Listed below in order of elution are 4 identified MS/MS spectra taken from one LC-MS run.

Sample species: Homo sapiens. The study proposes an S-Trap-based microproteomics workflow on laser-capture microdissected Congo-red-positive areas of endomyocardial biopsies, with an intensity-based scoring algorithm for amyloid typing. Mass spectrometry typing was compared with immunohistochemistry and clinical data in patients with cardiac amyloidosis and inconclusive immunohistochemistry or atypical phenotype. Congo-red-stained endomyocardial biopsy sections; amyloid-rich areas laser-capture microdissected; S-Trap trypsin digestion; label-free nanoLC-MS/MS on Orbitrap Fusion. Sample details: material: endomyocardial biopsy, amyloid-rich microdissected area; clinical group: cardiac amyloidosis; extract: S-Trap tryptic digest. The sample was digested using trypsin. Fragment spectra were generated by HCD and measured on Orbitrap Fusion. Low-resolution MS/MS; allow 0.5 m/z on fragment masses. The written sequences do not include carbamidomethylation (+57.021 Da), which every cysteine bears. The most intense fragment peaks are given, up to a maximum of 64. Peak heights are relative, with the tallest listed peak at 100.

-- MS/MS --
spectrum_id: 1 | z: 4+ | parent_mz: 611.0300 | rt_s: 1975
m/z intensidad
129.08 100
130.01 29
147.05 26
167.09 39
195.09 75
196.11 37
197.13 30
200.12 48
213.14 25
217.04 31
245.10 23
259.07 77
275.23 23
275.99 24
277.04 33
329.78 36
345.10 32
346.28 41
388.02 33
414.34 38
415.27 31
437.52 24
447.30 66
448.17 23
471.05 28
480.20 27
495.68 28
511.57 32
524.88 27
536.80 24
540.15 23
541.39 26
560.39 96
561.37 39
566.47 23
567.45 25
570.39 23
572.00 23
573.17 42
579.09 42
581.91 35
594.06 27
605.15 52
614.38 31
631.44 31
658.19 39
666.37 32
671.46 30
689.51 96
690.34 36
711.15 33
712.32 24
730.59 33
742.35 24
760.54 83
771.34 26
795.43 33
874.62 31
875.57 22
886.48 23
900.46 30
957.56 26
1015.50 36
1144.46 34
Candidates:
  EM[Oxidation]NERLEDEEEM[Oxidation]NAELTAKK (confident)
Chemical formula: C97H161N27O42S2 | Neutral mass: 2440.091 Da
Peak annotations:
147.05 → y1
275.23 → y2
346.28 → y3
447.30 → y4
560.39 → y5
689.51 → y6
760.54 → y7
874.62 → y8
277.04 → b2
581.91 → b9^2
711.15 → b11^2
129.08 → y1-H2O
671.46 → y6-H2O
259.07 → b2-H2O
771.34 → b6-H2O
900.46 → b7-H2O
1144.46 → b9-H2O
448.17 → y4+i
561.37 → y5+i
690.34 → y6+i

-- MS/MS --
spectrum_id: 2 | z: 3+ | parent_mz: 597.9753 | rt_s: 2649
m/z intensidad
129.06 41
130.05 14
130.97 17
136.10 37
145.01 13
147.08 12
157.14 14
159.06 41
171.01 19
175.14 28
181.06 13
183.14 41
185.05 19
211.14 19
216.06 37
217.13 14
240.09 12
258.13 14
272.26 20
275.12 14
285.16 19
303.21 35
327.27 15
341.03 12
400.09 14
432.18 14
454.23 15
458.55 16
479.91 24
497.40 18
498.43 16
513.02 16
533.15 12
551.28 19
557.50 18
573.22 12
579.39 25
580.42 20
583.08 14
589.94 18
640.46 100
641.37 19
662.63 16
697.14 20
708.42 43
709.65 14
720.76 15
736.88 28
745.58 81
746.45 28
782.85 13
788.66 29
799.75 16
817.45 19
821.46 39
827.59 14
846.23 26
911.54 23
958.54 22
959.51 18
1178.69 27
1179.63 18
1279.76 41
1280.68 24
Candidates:
  TGGSPITGYHLEFKER (confident)
Chemical formula: C80H122N22O25 | From protein: Titin (TTN, Q8WZ42) | Location: 21129-21144 | Protein's organism: Homo sapiens | Neutral mass: 1790.904 Da
Peak annotations:
175.14 → y1
432.18 → y3
579.39 → y4
708.42 → y5
821.46 → y6
958.54 → y7
479.91 → y7^2
1178.69 → y9
589.94 → y9^2
1279.76 → y10
640.46 → y10^2
697.14 → y11^2
745.58 → y12^2
817.45 → y14^2
846.23 → y15^2
159.06 → b2
216.06 → b3
303.21 → b4
400.09 → b5
157.14 → y1-H2O
285.16 → b4-H2O
327.27 → b8-H2O^2
136.10 → imm. Y
1179.63 → y9+i
1280.68 → y10+i

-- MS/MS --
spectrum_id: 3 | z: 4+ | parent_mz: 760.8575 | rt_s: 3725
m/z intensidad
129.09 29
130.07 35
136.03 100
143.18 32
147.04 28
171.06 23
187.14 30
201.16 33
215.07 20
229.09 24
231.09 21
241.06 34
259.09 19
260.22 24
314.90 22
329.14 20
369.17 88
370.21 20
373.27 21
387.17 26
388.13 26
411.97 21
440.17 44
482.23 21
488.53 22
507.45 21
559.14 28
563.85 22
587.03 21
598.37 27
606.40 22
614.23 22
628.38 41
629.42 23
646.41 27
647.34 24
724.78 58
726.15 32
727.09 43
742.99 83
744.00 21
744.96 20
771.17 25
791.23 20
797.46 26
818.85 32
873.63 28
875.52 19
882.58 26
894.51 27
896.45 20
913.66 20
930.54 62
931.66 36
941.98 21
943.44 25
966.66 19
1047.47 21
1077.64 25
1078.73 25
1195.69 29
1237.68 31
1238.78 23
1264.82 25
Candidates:
  EEQAEPDGTEEADKSAYLM[Oxidation]GLNSADLLK (fairly confident)
Chemical formula: C127H202N32O52S | From protein: Myosin-7 (MYH7, P12883) | Location: 370-397 | Protein's organism: Homo sapiens | Neutral mass: 3039.401 Da
Peak annotations:
147.04 → y1
260.22 → y2
373.27 → y3
187.14 → y3^2
488.53 → y4
646.41 → y6
873.63 → y8
930.54 → y9
1077.64 → y10
913.66 → y17^2
818.85 → y23^3
259.09 → b2
387.17 → b3
129.09 → y1-H2O
241.06 → b2-H2O
369.17 → b3-H2O
440.17 → b4-H2O
231.09 → a2
559.14 → y5 or a5
136.03 → imm. Y
370.21 → b3-H2O+i
931.66 → y9+i

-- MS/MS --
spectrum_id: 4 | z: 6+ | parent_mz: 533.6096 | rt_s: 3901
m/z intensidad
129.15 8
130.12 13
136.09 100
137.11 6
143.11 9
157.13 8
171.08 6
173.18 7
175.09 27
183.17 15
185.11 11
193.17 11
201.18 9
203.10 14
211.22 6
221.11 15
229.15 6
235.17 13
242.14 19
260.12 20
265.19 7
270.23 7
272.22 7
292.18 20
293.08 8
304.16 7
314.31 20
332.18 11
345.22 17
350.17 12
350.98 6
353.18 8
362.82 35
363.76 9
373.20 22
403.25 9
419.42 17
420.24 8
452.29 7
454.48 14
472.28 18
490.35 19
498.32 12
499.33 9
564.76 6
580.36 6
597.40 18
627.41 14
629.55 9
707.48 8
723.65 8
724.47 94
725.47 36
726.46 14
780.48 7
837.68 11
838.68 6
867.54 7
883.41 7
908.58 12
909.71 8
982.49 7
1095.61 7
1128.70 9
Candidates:
  TTGIVLDSGDGVTHNVPIYEGYALPHAIMR (fairly confident)
Chemical formula: C142H222N38O44S | Neutral mass: 3195.614 Da
Peak annotations:
175.09 → y1
490.35 → y4
627.41 → y5
314.31 → y5^2
724.47 → y6
362.82 → y6^2
908.58 → y8
1128.70 → y10
564.76 → y10^2
629.55 → y11^2
203.10 → b2
260.12 → b3
373.20 → b4
472.28 → b5
157.13 → y1-H2O
185.11 → b2-H2O
242.14 → b3-H2O
345.22 → a4
419.42 → y7^2 or y3
136.09 → imm. Y
725.47 → y6+i
909.71 → y8+i